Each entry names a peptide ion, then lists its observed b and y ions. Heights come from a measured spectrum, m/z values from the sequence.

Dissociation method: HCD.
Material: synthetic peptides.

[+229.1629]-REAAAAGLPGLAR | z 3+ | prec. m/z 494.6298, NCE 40
{175.1190, 370} = y1
{193.6393, 60} = b1++
{246.1561, 50} = y2
{257.1608, 330} = y5++
{258.1606, 90} = b2++
{293.6791, 60} = b3++
{329.1977, 110} = b4++
{342.2136, 30} = y7++
{359.2401, 60} = y3
{364.7163, 180} = b5++
{400.2348, 220} = b6++
{416.2616, 390} = y4
{428.7455, 559} = b7++
{485.2876, 250} = b8++
{513.3143, 999} = y5
{515.3139, 40} = b2
{533.8140, 30} = b9++
{562.3247, 220} = b10++
{586.3510, 20} = b3
{618.8668, 20} = b11++
{626.3984, 40} = y6
{657.3881, 60} = b4
{683.4199, 170} = y7
{728.4252, 80} = b5
{754.4570, 100} = y8
{799.4623, 40} = b6
{825.4941, 50} = y9
{856.4838, 320} = b7
{896.5312, 20} = y10
{967.5684, 30} = y11
{969.5679, 70} = b8
{1096.6110, 20} = y12
{1123.6421, 20} = b10

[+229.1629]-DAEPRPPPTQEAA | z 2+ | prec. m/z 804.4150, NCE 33
{161.0921, 50} = y2
{290.1347, 20} = y3
{345.1971, 450} = b1
{416.2343, 190} = b2
{418.1932, 20} = y4
{448.2454, 20} = b6++
{496.7718, 40} = b7++
{545.2769, 999} = b3
{595.8220, 60} = b9++
{616.2937, 40} = y6
{642.3297, 60} = b4
{659.8513, 180} = b10++
{713.3464, 200} = y7
{724.3726, 749} = b11++
{759.8911, 320} = b12++
{798.4307, 220} = b5
{810.3992, 509} = y8
{895.4835, 20} = b6
{966.5003, 10} = y9
{992.5363, 20} = b7
{1063.5531, 749} = y10
{1190.6367, 20} = b9
{1192.5957, 70} = y11
{1263.6328, 260} = y12

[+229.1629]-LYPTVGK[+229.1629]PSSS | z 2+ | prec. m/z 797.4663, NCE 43
{343.2543, 999} = b1
{377.1667, 90} = y4
{506.3176, 480} = b2
{603.3704, 20} = b3
{609.3865, 60} = b7++
{704.4180, 140} = b4
{734.4246, 70} = y5
{791.4460, 190} = y6
{803.4865, 70} = b5
{860.5079, 50} = b6
{890.5145, 80} = y7
{991.5621, 40} = y8
{1088.6149, 160} = y9
{1251.6782, 40} = y10

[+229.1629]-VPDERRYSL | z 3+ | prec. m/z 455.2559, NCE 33
{132.1019, 20} = y1
{219.1339, 20} = y2
{329.2386, 160} = b1
{347.7034, 70} = y5++
{412.2247, 999} = y6++
{518.2645, 20} = y8++
{541.3184, 370} = b3

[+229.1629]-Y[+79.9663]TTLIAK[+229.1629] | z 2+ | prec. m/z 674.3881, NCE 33
{376.2757, 809} = y1
{447.3128, 999} = y2
{473.1999, 380} = b1
{560.3969, 500} = y3
{574.2476, 210} = b2
{673.4810, 240} = y4
{774.5287, 240} = y5
{788.3793, 480} = b4
{875.5764, 380} = y6
{901.4634, 609} = b5
{972.5005, 410} = b6